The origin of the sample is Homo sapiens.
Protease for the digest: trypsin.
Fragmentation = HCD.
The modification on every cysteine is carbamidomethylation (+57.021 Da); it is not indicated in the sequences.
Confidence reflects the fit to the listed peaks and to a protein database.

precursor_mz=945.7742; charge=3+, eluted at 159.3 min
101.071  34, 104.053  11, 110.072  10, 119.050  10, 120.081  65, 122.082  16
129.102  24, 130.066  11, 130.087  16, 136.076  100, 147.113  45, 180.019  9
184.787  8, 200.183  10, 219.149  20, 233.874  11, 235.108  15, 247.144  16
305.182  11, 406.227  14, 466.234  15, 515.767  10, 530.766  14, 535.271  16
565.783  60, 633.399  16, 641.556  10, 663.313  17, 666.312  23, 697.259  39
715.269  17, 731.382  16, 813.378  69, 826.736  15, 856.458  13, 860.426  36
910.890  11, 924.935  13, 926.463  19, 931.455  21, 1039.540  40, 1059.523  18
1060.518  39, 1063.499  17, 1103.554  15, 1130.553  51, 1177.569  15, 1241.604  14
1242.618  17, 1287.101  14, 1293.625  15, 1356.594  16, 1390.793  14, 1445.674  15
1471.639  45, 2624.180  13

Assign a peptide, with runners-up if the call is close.
RAVEFQEAQAYADDN(+0.98)SLLFMETSAK (prob. 99%)

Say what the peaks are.
Imm-Q = 101.07, Imm-M = 104.05, Imm-F = 120.08, y1-H2O = 129.10, y1-NH3 = 130.09, Imm-Y = 136.08, y1 = 147.11, int(AY) = 235.11, y3 = 305.18, y4 = 406.23, b8 2+ = 466.23, y5 = 535.27, b10 2+ = 565.78, y6 = 666.31, b6 = 731.38, y7 = 813.38, b7 = 860.43, y8 = 926.46, b8 = 931.46, y9 = 1039.54, b9 = 1059.52, b10 = 1130.55, y11 = 1241.60, y11 isotope = 1242.62, b11 = 1293.63, y13 = 1471.64

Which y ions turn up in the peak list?
y1, y3, y4, y5, y6, y7, y8, y9, y11 and y13.

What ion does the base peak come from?
The signal at m/z 136.076 is annotated Imm-Y: the immonium ion of tyrosine.

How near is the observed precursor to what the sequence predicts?
The error is -2.2 ppm relative to the theoretical m/z of 945.7762.